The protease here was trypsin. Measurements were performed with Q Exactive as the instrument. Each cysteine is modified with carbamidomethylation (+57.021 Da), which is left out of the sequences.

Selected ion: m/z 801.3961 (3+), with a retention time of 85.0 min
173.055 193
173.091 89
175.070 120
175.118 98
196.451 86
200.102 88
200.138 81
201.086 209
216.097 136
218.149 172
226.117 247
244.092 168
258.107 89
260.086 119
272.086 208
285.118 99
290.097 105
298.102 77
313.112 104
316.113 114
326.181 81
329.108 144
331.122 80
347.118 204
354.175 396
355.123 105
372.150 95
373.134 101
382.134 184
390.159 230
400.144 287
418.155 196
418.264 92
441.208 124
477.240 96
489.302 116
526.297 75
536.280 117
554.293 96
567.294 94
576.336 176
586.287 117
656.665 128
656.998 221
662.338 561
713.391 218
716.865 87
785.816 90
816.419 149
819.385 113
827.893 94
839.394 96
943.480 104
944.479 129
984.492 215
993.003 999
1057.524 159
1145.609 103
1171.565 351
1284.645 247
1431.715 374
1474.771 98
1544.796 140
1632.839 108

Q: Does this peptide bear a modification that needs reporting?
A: No modifications to list.

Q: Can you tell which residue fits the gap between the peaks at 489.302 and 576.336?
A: They sit 87.034 apart, and that matches serine (S) (residue mass 87.032).

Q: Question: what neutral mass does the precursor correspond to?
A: Using (m/z − 1.00728) × 3, the mass is 2401.166 Da.

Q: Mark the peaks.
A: y2 (218.15); y4 (418.26); y5 (489.30); y6 (576.34); y7 (713.39); y9 (943.48); y10 (1057.52); y11 (1171.57); y11++ (586.29); y12 (1284.65); y13 (1431.72); y14 (1544.80); y15++ (816.42); y18++ (944.48); y19++ (993.00); b2 (175.07); b3 (290.10); b4 (347.12); b5 (418.16); y2-H2O (200.14); y19-NH3++ (984.49); b3-H2O (272.09); b4-H2O (329.11); b5-H2O (400.14); a5 (390.16); DG internal (173.06); AQ internal (200.10); QS internal (216.10); GAP internal (226.12); DGA internal (244.09); SDG internal (260.09); SDGA internal (331.12); PGAQ internal (354.18); PGAQS internal (441.21); PGAQSL internal (554.29)

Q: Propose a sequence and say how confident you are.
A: SSDGAPGAQSLFLNNTEHSASLAK (0.90)

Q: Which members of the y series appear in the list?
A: y2, y4, y5, y6, y7, y9, y10, y11, y12, y13, y14, y15, y18 and y19.

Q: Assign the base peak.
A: The annotation at m/z 993.003 is y19++, which stands for the last 19 residues (PGAQSLFLNNTEHSASLAK), charge 2+.